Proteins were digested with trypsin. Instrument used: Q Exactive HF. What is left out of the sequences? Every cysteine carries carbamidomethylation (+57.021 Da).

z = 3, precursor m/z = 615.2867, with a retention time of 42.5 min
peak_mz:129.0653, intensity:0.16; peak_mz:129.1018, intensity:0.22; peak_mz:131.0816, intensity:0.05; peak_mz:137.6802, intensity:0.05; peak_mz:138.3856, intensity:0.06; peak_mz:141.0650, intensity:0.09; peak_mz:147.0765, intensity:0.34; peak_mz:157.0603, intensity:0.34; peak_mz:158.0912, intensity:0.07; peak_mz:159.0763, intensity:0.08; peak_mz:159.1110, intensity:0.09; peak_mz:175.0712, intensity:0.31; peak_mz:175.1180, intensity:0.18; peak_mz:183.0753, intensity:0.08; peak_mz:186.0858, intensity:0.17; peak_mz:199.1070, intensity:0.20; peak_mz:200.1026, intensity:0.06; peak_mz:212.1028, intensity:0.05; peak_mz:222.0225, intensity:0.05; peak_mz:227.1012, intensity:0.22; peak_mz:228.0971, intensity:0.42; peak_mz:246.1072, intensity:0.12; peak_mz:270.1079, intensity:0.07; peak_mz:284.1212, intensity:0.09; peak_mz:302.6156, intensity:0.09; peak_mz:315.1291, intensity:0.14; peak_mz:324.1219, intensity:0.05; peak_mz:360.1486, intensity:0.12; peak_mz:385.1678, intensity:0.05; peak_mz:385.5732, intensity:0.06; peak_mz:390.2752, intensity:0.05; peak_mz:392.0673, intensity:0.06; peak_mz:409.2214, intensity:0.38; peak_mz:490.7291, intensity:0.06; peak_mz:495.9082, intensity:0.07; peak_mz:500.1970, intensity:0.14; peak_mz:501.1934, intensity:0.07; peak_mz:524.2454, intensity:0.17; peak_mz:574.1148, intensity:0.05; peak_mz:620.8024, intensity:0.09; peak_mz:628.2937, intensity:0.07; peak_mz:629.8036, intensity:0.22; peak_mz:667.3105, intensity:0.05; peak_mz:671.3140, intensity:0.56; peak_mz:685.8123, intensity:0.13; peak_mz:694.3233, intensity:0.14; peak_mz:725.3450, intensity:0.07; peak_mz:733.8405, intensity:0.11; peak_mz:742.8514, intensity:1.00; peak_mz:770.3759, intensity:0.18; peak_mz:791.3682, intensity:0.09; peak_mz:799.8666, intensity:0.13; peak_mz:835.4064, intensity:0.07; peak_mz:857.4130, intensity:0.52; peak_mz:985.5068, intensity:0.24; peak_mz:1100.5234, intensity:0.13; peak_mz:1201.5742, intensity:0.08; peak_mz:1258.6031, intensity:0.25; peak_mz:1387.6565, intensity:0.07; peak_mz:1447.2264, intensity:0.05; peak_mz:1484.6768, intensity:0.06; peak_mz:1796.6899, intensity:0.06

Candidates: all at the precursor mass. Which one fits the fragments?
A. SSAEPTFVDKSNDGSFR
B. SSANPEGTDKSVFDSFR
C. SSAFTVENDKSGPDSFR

It's B: SSANPEGTDKSVFDSFR.

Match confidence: almost certain, 99%
Ions assigned: 131.08 is internal-SA-CO, 141.07 is internal-SA-H2O, 147.08 is a2, 157.06 is b2-H2O, 158.09 is y1-NH3, 159.08 is internal-SA, 175.07 is b2, 175.12 is y1, 186.09 is internal-AN, 199.11 is internal-PE-CO, 212.10 is internal-NP, 227.10 is internal-PE, 228.10 is b3-H2O, 246.11 is b3, 284.12 is internal-PEG, 360.15 is b4, 385.17 is internal-PEGT, 409.22 is y3, 500.20 is internal-PEGTD, 524.25 is y4, 620.80 is y11-H2O++, 628.29 is internal-PEGTDK, 629.80 is y11++, 671.31 is y5, 685.81 is y12-NH3++, 694.32 is y12++, 733.84 is y13-H2O++, 742.85 is y13++, 770.38 is y6, 791.37 is y14-NH3++, 799.87 is y14++, 835.41 is y15++, 857.41 is y7, 985.51 is y8, 1100.52 is y9, 1201.57 is y10, 1258.60 is y11, 1387.66 is y12, 1484.68 is y13